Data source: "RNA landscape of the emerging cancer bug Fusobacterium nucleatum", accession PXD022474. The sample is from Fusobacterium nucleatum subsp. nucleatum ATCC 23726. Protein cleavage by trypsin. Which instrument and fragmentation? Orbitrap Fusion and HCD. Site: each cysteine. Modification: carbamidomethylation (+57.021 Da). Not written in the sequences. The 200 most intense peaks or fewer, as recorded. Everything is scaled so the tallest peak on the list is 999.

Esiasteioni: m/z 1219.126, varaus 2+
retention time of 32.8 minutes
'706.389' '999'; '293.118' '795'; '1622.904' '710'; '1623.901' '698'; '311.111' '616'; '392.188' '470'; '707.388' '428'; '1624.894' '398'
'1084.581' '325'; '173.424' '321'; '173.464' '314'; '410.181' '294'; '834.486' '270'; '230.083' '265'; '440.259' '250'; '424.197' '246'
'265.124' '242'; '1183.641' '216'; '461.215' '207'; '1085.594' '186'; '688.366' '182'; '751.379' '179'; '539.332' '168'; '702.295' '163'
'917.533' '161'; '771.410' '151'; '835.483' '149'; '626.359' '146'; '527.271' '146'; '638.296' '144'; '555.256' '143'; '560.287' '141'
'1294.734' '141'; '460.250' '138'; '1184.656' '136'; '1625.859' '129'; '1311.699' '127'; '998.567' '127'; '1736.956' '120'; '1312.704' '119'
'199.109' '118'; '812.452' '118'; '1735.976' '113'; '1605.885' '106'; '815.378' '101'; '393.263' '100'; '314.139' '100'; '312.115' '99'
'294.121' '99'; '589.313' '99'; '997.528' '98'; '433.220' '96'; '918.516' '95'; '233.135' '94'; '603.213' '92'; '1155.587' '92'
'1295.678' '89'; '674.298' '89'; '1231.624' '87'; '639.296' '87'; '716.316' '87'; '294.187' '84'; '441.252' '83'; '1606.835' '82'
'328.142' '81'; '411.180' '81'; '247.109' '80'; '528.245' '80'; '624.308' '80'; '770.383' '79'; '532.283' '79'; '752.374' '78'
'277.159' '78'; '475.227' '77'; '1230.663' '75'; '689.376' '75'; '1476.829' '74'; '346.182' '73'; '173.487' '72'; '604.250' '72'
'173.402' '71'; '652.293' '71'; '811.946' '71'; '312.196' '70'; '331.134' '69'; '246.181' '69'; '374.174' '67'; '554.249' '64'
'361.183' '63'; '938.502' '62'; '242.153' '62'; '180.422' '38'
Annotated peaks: 246.181 is y2 +VK; 393.263 is y3 +F; 706.389 is y6 +PTD; 834.486 is y7 +K; 997.528 is y8 +Y; 1084.581 is y9 +S; 1183.641 is y10 +V; 1311.699 is y11 +Q; 1622.904 is y14 +PTL; 811.946 is y14++; 1735.976 is y15 +L; 293.118 is b2 +YE; 392.188 is b3 +V; 555.256 is b4 +Y; 702.295 is b5 +M(+15.99); 815.378 is b6 +L; 688.366 is y6-H2O; 1605.885 is y14-NH3; 374.174 is b3-H2O; 751.379 is b6-CH4SO; 265.124 is a2; 674.298 is a5; 294.187 is int. LPT-H2O; 312.196 is int. LPT; 314.139 is int. PTD; 410.181 is int. VYM(+15.99); 424.197 is int. YM(+15.99)L; 440.259 is int. PTLQ; 626.359 is int. PTLQVS; 294.121 is b2 iso1; 707.388 is y6 iso1; 812.452 is y14++ iso1; 835.483 is y7 iso1; 1312.704 is y11 iso1; 1623.901 is y14 iso1; 1624.894 is y14 iso2
ID: YEVYM(+15.99)LPTLQVSYKPTDFVK (confident)
Formula: C115H173N23O33S
Theoretical neutral mass: 2436.2287 Da
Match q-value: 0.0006
Protein's organism: Fusobacterium nucleatum
Neutral mass: 2436.237 Da